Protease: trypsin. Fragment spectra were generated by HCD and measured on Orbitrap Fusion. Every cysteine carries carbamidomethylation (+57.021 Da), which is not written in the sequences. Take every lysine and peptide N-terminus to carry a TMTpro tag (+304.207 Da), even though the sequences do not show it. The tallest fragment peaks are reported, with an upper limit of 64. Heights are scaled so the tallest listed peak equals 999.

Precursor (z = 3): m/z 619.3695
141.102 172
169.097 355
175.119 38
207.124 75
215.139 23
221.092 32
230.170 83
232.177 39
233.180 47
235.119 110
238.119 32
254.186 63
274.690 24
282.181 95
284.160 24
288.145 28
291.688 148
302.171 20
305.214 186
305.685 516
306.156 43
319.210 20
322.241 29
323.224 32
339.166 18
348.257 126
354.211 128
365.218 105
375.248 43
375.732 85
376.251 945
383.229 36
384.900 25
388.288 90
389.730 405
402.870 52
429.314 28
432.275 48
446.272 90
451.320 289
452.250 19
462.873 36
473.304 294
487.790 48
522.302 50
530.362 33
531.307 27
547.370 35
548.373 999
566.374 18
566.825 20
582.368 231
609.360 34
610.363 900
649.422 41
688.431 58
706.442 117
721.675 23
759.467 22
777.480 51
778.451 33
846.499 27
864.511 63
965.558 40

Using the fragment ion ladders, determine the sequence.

The precursor ion at m/z 619.3695 carries charge 3+, so its neutral mass is 1855.087 Da.

From the C-terminus, the y series, with water plus one proton (19.018) as its origin:
y1 451.320: +432.302 = K(+304.21)
y2 548.373: +97.053 = P
y3 649.422: +101.049 = T
y4 706.442: +57.020 = G
y5 777.480: +71.038 = A
y6 864.511: +87.031 = S
y7 965.558: +101.047 = T
Last y ion to MH+: 890.54 = a stretch of undetermined residues

b-ion ladder, read starting at the N-terminus, from a single proton (1.007):
b1 376.251: +375.244 = A with the terminal +304.21
b2 473.304: +97.053 = P
b3 610.363: +137.059 = H
b5 778.451: +168.088 = perhaps A + P (order unknown)

Between the cleavages of b 778.451 and y 965.558, by the precursor mass: 113.09 = L/I

Partial sequence: APH[gap 168.088]LTSAGTPK. L is written for L/I.

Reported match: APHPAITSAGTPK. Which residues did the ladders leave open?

168.088: PA, 168.090 by calculation
The whole peptide comes to 1855.081 Da, against 1855.087 measured.

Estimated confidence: 99%
Marked peaks:
548.373  y2+
376.251  b1+
610.363  b3+
305.685  b3++
389.730  b5++
169.097  int. PA
473.304  b2+
451.320  y1+
582.368  a3+
305.214  whole tag
141.102  int. PA-CO
354.211  b4++
348.257  a1+
706.442  y4+
235.119  int. PH
282.181  int. PAI
446.272  b6++
207.124  int. PH-CO
864.511  y6+
688.431  y4-H2O+
777.480  y5+
487.790  b7-H2O++
306.156  int. HPA
649.422  y3+
965.558  y7+
383.229  int. PAIT
530.362  y2-H2O+
778.451  b5+
531.307  b8-H2O++
846.499  y6-H2O+
274.690  y2++
284.160  int. ITS-H2O
215.139  int. IT
759.467  y5-H2O+
566.825  b9-H2O++
302.171  int. ITS